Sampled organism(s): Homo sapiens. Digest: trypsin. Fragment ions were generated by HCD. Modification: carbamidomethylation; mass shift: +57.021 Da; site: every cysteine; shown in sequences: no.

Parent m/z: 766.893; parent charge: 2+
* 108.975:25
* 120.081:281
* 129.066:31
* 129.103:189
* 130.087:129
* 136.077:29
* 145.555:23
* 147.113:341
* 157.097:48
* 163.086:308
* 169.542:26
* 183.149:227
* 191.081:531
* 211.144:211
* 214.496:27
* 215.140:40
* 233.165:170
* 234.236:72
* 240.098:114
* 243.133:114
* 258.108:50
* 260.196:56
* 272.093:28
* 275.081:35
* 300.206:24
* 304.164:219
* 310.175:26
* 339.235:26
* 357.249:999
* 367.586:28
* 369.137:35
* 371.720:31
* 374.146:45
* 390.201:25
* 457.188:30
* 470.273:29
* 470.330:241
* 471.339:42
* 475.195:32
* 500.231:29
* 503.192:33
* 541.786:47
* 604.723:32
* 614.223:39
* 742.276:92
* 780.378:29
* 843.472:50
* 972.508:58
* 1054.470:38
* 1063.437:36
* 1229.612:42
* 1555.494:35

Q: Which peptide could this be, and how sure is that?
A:
  (carb)-FLEQECNVLPLK (prob. 0.99)

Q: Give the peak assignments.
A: {"147.113": "y1", "260.196": "y2", "357.249": "y3", "470.330": "y4", "843.472": "y7", "972.508": "y8", "1229.612": "y10", "191.081": "b1", "304.164": "b2", "1063.437": "b8", "129.103": "y1-H2O", "130.087": "y1-NH3", "339.235": "y3-H2O", "541.786": "y9-H2O²⁺", "163.086": "a1", "183.149": "internal LP-CO", "211.144": "internal LP", "215.140": "internal LE-CO", "240.098": "internal EQ-H2O", "243.133": "internal LE", "258.108": "internal EQ", "275.081": "internal CN", "374.146": "internal CNV", "500.231": "internal LEQE", "503.192": "internal ECNV", "120.081": "imm F"}

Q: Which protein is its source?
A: Pulmonary surfactant-associated protein B (SFTPB, P07988), residues 95 to 106.